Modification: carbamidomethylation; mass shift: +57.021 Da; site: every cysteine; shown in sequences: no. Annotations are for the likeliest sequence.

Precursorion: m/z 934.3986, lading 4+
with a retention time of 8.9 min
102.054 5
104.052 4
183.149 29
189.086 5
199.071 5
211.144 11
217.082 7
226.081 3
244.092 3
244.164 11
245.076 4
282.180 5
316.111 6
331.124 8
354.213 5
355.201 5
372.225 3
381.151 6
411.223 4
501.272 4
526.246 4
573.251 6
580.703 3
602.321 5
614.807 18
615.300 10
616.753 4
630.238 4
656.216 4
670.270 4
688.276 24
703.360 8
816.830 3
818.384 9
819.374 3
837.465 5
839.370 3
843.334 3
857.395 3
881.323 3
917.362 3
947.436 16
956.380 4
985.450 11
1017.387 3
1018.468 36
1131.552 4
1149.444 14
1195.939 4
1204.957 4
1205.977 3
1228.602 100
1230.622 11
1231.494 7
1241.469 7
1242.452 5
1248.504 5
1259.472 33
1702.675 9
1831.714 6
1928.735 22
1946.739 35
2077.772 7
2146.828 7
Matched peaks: 244.164 y2; 372.225 y3; 501.272 y4; 602.321 y5; 703.360 y6; 818.384 y7; 947.436 y8; 1018.468 y9; 1131.552 y10; 1228.602 y11; 614.807 y11(2+); 244.092 b2; 381.151 b3; 656.216 b5; 580.703 b9(2+); 1259.472 b10; 630.238 b10(2+); 1702.675 b15; 1831.714 b16; 1946.739 b17; 2077.772 b18; 354.213 y3-H2O; 355.201 y3-NH3; 226.081 b2-H2O; 881.323 b7-H2O; 1241.469 b10-H2O; 1242.452 b10-NH3; 843.334 b15-NH3(2+); 1928.735 b17-H2O; 2146.828 b19-H2O; 1195.939 b21-NH3(2+); 102.054 a1; 183.149 int PI-CO; 189.086 int ST; 199.071 int SE-H2O; 211.144 int PI; 217.082 int SE; 245.076 int ED; 282.180 int PIA; 316.111 int AED; 331.124 int SEN; 411.223 int PIAE; 526.246 int PIAED; 573.251 int PSTSAE; 104.052 Imm-M
Best hit: ENHCDDKTCVPSTSAEDMSENVPIAEDTTEQPK - near certain
Mods: only the fixed ones; Elemental formula: C149H236N42O64S3; Measured neutral mass: 3733.565 Da; Residues the ladder does not order: E1-N2, C4-D5, D6-C9, P11-A15, S19-V22, P32-K33

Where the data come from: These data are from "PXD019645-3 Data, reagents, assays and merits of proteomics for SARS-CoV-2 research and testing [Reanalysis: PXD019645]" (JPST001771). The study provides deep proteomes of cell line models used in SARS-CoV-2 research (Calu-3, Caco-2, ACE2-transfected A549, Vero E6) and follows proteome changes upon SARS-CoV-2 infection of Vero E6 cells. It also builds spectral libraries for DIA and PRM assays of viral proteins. Recorded for this sample: material: cells. Digestion: trypsin. Instrument: Orbitrap Fusion Lumos.